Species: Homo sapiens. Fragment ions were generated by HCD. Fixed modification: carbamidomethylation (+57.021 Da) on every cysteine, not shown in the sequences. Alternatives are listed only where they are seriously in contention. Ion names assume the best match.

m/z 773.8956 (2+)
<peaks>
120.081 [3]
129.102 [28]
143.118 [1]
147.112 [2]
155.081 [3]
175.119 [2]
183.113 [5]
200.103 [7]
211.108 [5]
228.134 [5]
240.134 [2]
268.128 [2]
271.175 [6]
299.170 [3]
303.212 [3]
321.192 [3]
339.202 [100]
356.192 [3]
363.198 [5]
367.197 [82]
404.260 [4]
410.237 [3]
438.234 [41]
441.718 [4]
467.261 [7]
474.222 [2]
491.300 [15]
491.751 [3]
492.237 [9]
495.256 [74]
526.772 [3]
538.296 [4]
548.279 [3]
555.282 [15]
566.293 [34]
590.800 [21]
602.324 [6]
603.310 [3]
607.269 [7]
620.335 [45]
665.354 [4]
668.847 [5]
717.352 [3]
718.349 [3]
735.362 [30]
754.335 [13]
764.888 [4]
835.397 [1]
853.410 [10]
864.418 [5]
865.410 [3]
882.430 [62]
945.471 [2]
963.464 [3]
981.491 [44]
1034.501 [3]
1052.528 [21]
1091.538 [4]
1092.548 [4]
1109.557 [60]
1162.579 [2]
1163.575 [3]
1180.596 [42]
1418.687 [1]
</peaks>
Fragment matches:
| m/z | ion |
|---|---|
| 120.08 | immonium F |
| 129.10 | y1-H2O |
| 147.11 | y1 |
| 183.11 | a2 |
| 200.10 | AGA internal |
| 211.11 | b2 |
| 228.13 | GVA internal |
| 240.13 | a3 |
| 268.13 | b3 |
| 299.17 | VAGA internal |
| 303.21 | y2 |
| 339.20 | a4 |
| 367.20 | b4 |
| 404.26 | y3 |
| 410.24 | a5 |
| 438.23 | b5 |
| 441.72 | y7²⁺ |
| 467.26 | a6 |
| 495.26 | b6 |
| 526.77 | y9²⁺ |
| 538.30 | a7 |
| 548.28 | b7-H2O |
| 555.28 | y10²⁺ |
| 566.29 | b7 |
| 590.80 | y11²⁺ |
| 602.32 | y5-H2O |
| 603.31 | y5-NH3 |
| 620.34 | y5 |
| 665.35 | b8 |
| 668.85 | y13²⁺ |
| 717.35 | y6-H2O |
| 735.36 | y6 |
| 764.89 | precursor-H2O²⁺ |
| 864.42 | y7-H2O |
| 865.41 | y7-NH3 |
| 882.43 | y7 |
| 981.49 | y8 |
| 1052.53 | y9 |
| 1091.54 | y10-H2O |
| 1092.55 | y10-H2O 13C |
| 1109.56 | y10 |
| 1162.58 | y11-H2O |
| 1163.58 | y11-NH3 |
| 1180.60 | y11 |
Matches:
1. (-17.03)-QVGVAGAVFDESTRK (99%)
Molecular formula: C67H107N19O23; Theoretical neutral mass: 1545.7787 Da; Precursor error: -1.3 ppm; Matched intensity: 89%; Bond coverage: 12 of 14; Taxon: Homo sapiens